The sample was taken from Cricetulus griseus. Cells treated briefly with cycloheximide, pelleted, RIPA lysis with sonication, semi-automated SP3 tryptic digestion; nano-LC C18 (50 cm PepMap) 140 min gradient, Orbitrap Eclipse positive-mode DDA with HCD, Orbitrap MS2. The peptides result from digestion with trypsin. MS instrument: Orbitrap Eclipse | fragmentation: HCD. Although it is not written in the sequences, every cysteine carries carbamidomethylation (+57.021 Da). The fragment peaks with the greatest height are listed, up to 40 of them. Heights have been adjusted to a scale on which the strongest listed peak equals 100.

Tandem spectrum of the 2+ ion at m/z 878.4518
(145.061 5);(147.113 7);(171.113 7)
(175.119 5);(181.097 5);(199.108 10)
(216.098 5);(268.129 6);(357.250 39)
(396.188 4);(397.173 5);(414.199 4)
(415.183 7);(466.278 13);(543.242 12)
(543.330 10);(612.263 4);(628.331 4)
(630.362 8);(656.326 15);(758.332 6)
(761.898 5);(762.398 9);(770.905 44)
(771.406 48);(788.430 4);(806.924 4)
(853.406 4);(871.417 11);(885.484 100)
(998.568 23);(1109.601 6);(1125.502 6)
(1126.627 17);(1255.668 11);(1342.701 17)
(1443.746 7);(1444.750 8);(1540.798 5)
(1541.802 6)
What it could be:
#1 SGAPTSEQLPSASWPLK - 99%
Explained intensity: 92%
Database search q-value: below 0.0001
Precursor neutral mass: 1754.889 Da
Order not fixed by the main ion series: S1-G2, S11-A12, P15-L16
Interpreted peaks:
(145.061 5) = b2+;(147.113 7) = y1+;(171.113 7) = internal PT-CO
(175.119 5) = ?;(181.097 5) = internal PT-H2O;(199.108 10) = internal PT
(216.098 5) = b3+;(268.129 6) = ?;(357.250 39) = y3+
(396.188 4) = b5-H2O+;(397.173 5) = ?;(414.199 4) = b5+
(415.183 7) = internal PTSE;(466.278 13) = ?;(543.242 12) = internal PTSEQ
(543.330 10) = y4+;(612.263 4) = b7-H2O+;(628.331 4) = ?
(630.362 8) = y5+;(656.326 15) = internal PTSEQL;(758.332 6) = b8+
(761.898 5) = y14-H2O++;(762.398 9) = y14-NH3++;(770.905 44) = y14++
(771.406 48) = y7-NH3+;(788.430 4) = y7+;(806.924 4) = ?
(853.406 4) = b9-H2O+;(871.417 11) = b9+;(885.484 100) = y8+
(998.568 23) = y9+;(1109.601 6) = y10-NH3+;(1125.502 6) = ?
(1126.627 17) = y10+;(1255.668 11) = y11+;(1342.701 17) = y12+
(1443.746 7) = y13+;(1444.750 8) = y13+ iso1;(1540.798 5) = y14+
(1541.802 6) = y14+ iso1